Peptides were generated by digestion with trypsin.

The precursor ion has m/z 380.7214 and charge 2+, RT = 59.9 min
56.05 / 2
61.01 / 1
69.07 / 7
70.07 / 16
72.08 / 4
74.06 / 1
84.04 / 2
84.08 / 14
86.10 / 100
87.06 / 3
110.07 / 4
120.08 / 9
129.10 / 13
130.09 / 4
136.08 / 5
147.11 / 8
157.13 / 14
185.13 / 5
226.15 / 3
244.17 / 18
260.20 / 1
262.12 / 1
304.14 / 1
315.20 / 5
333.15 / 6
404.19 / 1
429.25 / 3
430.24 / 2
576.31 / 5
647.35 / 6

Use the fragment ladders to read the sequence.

Precursor at m/z 380.7214 and 2+, hence neutral mass 759.428 Da.

We read the y series from the C-terminus, starting from water plus a proton (19.018):
y1 147.11: +128.09 = K
y2 244.17: +97.06 = P
y3 315.20: +71.03 = A
y4 429.25: +114.05 = N
y5 576.31: +147.06 = F
y6 647.35: +71.04 = A
Between the last y ion and the whole peptide (MH+): 113.09 = L/I

The spectrum is assigned to IAFNAPK, calculated mass 759.428 Da. Caveat: nothing in these steps tells L from I.

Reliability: confident
Fragment matches: imm P at 70.07 | imm K-NH3 at 84.08 | imm L/I at 86.10 | imm N at 87.06 | imm F at 120.08 | y1-H2O at 129.10 | y1-NH3 at 130.09 | y1 at 147.11 | a2 at 157.13 | b2 at 185.13 | y2-H2O at 226.15 | y2 at 244.17 | int FN at 262.12 | y3 at 315.20 | int AFN at 333.15 | int AFNA at 404.19 | y4 at 429.25 | y5 at 576.31 | y6 at 647.35